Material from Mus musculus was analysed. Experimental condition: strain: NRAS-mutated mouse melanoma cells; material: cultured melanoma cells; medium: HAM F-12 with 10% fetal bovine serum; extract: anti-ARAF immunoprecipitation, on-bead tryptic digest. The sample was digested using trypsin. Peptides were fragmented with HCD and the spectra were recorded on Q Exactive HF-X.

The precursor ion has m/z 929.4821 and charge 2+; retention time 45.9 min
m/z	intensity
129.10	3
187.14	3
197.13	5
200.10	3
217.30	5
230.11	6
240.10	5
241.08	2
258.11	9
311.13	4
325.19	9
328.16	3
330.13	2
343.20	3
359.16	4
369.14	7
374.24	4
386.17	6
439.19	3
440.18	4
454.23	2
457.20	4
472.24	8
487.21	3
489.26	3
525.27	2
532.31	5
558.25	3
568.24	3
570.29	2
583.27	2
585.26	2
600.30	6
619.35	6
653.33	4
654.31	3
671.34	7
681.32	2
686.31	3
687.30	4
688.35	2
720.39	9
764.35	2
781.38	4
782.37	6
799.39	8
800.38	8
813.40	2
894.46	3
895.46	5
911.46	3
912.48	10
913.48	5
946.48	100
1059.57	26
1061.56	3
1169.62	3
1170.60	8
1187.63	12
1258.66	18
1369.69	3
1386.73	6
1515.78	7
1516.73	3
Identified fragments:
m/z 374.24: y3
m/z 532.31: y5
m/z 619.35: y6
m/z 720.39: y7
m/z 946.48: y9
m/z 1059.57: y10
m/z 1187.63: y11
m/z 1258.66: y12
m/z 1386.73: y13
m/z 1515.78: y14
m/z 343.20: b3
m/z 472.24: b4
m/z 600.30: b5
m/z 671.34: b6
m/z 799.39: b7
m/z 912.48: b8
m/z 129.10: y1-H2O
m/z 1169.62: y11-H2O
m/z 1170.60: y11-NH3
m/z 1369.69: y13-NH3
m/z 197.13: b2-H2O
m/z 325.19: b3-H2O
m/z 454.23: b4-H2O
m/z 583.27: b5-NH3
m/z 653.33: b6-H2O
m/z 654.31: b6-NH3
m/z 781.38: b7-H2O
m/z 782.37: b7-NH3
m/z 895.46: b8-NH3
m/z 187.14: a2
m/z 200.10: int. QA
m/z 230.11: int. TQ
m/z 240.10: int. QE-H2O
m/z 258.11: int. QE
m/z 359.16: int. TQE
m/z 386.17: int. QEQ
m/z 457.20: int. QEQA
m/z 487.21: int. TQEQ
First choice: LTQEQAQLPETSGTNIK
Estimated confidence: 0.99
Mods: none; Molecular formula: C78H132N22O30; Monoisotopic mass: 1856.9480 Da; Backbone bonds with an ion: 10 of 16